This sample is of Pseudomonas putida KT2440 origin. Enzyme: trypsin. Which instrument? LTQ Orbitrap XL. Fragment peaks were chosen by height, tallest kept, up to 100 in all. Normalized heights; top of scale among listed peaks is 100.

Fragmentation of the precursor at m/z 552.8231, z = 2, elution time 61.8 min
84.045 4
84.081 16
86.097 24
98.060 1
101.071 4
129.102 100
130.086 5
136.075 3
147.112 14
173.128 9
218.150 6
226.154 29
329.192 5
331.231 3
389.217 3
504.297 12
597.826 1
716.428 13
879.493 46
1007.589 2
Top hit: PKYGSQILAK
Conf.: almost certain
Chemical formula: C51H85N13O14; Monoisotopic mass: 1103.6339 Da; Bond coverage: 6 of 9; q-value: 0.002; Protein match: Small ribosomal subunit protein uS7 (rpsG, Q88QN9); Protein positions: 16-25; Taxon: Pseudomonas putida; Order not fixed by the main ion series: G4-I7
Peak identities: {"84.05": "imm(Q-NH3)", "84.08": "imm(K-NH3)", "86.10": "imm(L/I)", "101.07": "imm(Q)", "129.10": "y1-H2O", "130.09": "y1-NH3", "136.08": "imm(Y)", "147.11": "y1", "218.15": "y2", "226.15": "b2", "331.23": "y3", "389.22": "b3", "504.30": "y9^2", "716.43": "y7", "879.49": "y8", "1007.59": "y9"}